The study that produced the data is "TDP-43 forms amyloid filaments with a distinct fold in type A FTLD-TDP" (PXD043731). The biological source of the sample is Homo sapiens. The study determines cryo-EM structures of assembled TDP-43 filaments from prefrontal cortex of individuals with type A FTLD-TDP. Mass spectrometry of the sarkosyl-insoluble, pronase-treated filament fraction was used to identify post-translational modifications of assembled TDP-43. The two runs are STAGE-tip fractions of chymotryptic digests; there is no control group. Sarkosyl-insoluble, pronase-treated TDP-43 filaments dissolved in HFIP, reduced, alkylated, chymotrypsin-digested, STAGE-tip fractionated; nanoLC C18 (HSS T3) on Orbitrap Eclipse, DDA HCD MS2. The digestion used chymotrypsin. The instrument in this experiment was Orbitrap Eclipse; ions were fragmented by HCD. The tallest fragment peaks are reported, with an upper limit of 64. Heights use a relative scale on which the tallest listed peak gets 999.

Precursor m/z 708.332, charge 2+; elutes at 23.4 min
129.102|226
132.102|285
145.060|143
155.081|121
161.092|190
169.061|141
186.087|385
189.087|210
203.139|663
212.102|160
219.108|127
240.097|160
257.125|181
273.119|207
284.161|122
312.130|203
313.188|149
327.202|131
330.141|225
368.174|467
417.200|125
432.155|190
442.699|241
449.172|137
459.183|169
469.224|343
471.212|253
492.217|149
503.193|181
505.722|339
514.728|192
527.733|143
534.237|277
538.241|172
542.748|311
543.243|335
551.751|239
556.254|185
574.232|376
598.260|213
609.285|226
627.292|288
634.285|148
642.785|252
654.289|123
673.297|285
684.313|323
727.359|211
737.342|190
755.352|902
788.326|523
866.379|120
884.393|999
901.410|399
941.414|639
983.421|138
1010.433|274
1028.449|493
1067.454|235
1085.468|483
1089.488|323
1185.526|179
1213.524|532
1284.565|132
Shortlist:
- VMHTSAGAEGSGQAL, probability 0.99
Mods: none; Elemental formula: C57H94N18O22S; Cleavages seen: 12 of 14; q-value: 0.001; Protein match: Collagen alpha-1(IV) chain (COL4A1, P02462); Protein positions: 1584-1598
Peak assignments:
m/z 132.102: y1
m/z 203.139: y2
m/z 368.174: b3
m/z 469.224: b4
m/z 556.254: b5
m/z 627.292: b6
m/z 684.313: b7
m/z 755.352: b8
m/z 884.393: b9
m/z 442.699: b9²⁺
m/z 941.414: b10
m/z 471.212: b10²⁺
m/z 1028.449: b11
m/z 514.728: b11²⁺
m/z 1085.468: b12
m/z 543.243: b12²⁺
m/z 1213.524: b13
m/z 1284.565: b14
m/z 642.785: b14²⁺
m/z 313.188: y3-H2O
m/z 538.241: b5-H2O
m/z 609.285: b6-H2O
m/z 737.342: b8-H2O
m/z 866.379: b9-H2O
m/z 1010.433: b11-H2O
m/z 505.722: b11-H2O²⁺
m/z 1067.454: b12-H2O
m/z 534.237: b12-H2O²⁺
m/z 598.260: b13-H2O²⁺
m/z 727.359: a8
m/z 1185.526: a13
m/z 145.060: int. GS
m/z 161.092: int. TS-CO
m/z 186.087: int. GQ
m/z 189.087: int. TS
m/z 257.125: int. GQA
m/z 273.119: int. SGQ
m/z 330.141: int. GSGQ